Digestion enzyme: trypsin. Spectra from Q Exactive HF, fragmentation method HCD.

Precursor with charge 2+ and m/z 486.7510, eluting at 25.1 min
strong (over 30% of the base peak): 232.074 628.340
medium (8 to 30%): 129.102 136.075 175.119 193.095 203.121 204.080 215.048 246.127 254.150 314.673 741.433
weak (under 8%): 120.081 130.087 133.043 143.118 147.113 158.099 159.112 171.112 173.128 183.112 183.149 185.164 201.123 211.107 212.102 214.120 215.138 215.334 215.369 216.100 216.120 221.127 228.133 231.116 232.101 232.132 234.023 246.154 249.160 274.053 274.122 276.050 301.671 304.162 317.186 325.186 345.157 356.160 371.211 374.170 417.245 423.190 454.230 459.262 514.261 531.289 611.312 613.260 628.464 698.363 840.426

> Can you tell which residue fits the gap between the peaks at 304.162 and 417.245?
Delta = 113.083; match: leucine or isoleucine (L/I) (residue mass 113.084).

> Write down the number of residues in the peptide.
Residues: 8.

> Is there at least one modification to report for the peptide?
Yes. The peptide carries the following: carbamidomethylation on C2.

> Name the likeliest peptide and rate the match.
AC[Carbamidomethyl]LPNLER, high

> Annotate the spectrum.
imm(C(cam)) at 133.04 | y1 at 175.12 | a2 at 204.08 | PN internal at 212.10 | NL internal at 228.13 | b2 at 232.07 | C[Carbamidomethyl]L-CO internal at 246.13 | C[Carbamidomethyl]L internal at 274.12 | y2 at 304.16 | y5++ at 314.67 | LPN internal at 325.19 | b3 at 345.16 | y6++ at 371.21 | y3 at 417.25 | PNLE internal at 454.23 | y4-NH3 at 514.26 | y4 at 531.29 | y5-NH3 at 611.31 | y5 at 628.34 | y6 at 741.43

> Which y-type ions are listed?
y1, y2, y3, y4, y5 and y6.

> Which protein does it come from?
NADH-cytochrome b5 reductase 3 (Cyb5r3, Q9DCN2), residues 283 to 290.

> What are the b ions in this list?
b2 and b3.